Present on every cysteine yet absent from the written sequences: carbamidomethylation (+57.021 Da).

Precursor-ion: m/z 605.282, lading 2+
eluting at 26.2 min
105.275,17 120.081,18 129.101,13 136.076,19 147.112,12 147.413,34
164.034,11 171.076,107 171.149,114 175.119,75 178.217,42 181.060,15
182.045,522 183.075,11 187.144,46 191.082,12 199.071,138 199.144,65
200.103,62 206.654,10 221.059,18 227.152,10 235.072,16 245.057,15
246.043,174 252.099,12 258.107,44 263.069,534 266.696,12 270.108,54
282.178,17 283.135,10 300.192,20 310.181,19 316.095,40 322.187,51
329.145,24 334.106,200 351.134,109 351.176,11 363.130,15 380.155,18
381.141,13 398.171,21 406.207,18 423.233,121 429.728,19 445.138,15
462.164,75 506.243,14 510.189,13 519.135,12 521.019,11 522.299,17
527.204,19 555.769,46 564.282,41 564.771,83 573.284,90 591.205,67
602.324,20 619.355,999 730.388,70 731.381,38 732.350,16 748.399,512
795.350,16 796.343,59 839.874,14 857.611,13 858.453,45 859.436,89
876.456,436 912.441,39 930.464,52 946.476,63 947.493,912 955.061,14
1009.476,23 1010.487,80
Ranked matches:
* DM(+15.99)AQEPVTFR (confidence 99%)
Modifications: oxidation on M2; Molecular formula: C51H80N14O18S; Bonds covered: 8 of 9; Observed mass: 1208.549 Da
Fragment annotation: immonium F at 120.081, y1 at 175.119, b2-CH4SO at 199.071, int. AQ at 200.103, a2 at 235.072, b2-H2O at 245.057, int. QE at 258.107, b2 at 263.069, b3-CH4SO at 270.108, y5²⁺ at 310.181, b3-H2O at 316.095, y2 at 322.187, int. AQE at 329.145, b3 at 334.106, b4-CH4SO at 398.171, y3-NH3 at 406.207, y3 at 423.233, y7-H2O²⁺ at 429.728, b4-NH3 at 445.138, b4 at 462.164, y4 at 522.299, b5-CH4SO at 527.204, prec-CH4SO²⁺ at 573.284, b5 at 591.205, y5-NH3 at 602.324, y5 at 619.355, y6-H2O at 730.388, y6-H2O M+1 at 731.381, y6 at 748.399, y7-H2O at 858.453, y7-NH3 at 859.436, y7 at 876.456, y8-NH3 at 930.464, y8 at 947.493

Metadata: Experimental condition: run type: standard; material: synthetic tryptic peptide pool. Recorded with HCD fragmentation (instrument: Orbitrap Fusion ETD). Source: synthetic peptides.